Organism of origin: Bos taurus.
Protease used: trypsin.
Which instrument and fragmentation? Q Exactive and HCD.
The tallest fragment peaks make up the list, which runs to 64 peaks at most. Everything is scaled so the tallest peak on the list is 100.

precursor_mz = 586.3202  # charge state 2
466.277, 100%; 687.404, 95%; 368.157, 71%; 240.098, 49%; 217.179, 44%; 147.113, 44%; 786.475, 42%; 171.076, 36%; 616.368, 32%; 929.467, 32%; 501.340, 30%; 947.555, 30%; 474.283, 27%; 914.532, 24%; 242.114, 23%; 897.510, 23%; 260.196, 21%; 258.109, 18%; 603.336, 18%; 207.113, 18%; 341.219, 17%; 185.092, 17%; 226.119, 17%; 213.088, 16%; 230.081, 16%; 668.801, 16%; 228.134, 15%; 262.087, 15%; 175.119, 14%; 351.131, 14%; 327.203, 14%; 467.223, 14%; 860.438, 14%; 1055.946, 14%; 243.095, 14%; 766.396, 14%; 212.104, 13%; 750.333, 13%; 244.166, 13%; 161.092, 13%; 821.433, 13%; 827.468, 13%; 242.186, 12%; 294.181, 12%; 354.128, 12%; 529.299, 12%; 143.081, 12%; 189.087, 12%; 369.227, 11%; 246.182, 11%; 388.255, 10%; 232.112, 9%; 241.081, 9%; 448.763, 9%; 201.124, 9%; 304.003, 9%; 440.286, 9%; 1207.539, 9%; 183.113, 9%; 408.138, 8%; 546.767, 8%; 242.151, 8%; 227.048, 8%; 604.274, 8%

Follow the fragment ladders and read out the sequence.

The precursor at m/z 586.3202, charge 2+, has a neutral mass of 1170.626 Da.

y series | from C-terminus | start H2O + H+ (19.018):
y1 147.113: +128.095 = K
y2 260.196: +113.083 = L/I
y3 388.255: +128.059 = Q
y4 501.340: +113.085 = L/I
y5 616.368: +115.028 = D
y6 687.404: +71.036 = A
y7 786.475: +99.071 = V
y8 914.532: +128.057 = Q
Remainder from the last y ion to MH+: 257.10 = possibly A + W, or C(+57.02) + P, or E + Q

From these steps alone: (257.10 Da)QVADLQLK. L = Leu or Ile.

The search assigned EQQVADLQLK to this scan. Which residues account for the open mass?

EQ accounts for the 257.10 gap (calc. 257.101).
Peptide mass: 1170.624 Da (calculated).

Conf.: very strong
Peak identities: y1 at 147.113, b2-H2O at 240.098, b2-NH3 at 241.081, y2-H2O at 242.186, b2 at 258.109, y2 at 260.196, b3-H2O at 368.157, y3 at 388.255, y8-H2O²⁺ at 448.763, b4-H2O at 467.223, y4 at 501.340, y5 at 616.368, y6 at 687.404, y7 at 786.475, y8-NH3 at 897.510, y8 at 914.532
Likely interfering peptide: STAYEDYYYHPPPR, 3+, precursor 586.93. Ions: y1 at 175.119, b2 at 189.087, y3 at 369.227, y4 at 466.277, y5 at 603.336, y6 at 766.396, y7 at 929.467